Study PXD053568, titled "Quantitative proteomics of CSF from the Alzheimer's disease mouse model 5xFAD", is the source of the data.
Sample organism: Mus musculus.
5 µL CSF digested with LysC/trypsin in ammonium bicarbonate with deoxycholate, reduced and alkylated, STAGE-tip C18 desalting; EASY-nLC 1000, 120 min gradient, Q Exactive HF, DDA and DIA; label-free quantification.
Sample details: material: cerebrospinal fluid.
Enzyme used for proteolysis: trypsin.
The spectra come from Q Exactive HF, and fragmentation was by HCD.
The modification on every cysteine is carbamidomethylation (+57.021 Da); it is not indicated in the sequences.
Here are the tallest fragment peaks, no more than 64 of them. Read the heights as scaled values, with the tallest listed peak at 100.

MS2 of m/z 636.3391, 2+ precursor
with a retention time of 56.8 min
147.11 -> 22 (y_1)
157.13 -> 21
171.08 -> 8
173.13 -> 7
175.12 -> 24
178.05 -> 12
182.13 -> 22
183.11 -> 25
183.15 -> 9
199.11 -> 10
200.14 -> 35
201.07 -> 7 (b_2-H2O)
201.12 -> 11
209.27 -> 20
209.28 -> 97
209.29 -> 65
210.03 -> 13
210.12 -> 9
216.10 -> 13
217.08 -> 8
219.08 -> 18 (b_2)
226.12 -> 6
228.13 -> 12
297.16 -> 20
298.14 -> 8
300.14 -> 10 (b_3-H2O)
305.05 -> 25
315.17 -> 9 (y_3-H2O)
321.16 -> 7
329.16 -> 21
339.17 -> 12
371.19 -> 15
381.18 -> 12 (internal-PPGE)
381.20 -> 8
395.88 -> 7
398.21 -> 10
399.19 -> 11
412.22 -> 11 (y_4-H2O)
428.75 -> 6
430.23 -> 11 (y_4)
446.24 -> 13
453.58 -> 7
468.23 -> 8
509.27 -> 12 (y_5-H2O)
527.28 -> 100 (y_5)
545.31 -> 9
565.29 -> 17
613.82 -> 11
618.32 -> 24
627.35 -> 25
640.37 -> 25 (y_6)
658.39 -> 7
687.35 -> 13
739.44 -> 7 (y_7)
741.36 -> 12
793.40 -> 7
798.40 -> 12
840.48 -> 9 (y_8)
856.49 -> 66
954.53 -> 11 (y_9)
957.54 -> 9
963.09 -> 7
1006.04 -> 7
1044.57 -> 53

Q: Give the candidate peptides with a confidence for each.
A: MSVNTVIPPGEK [almost certain]

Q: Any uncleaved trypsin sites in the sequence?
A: The peptide contains none.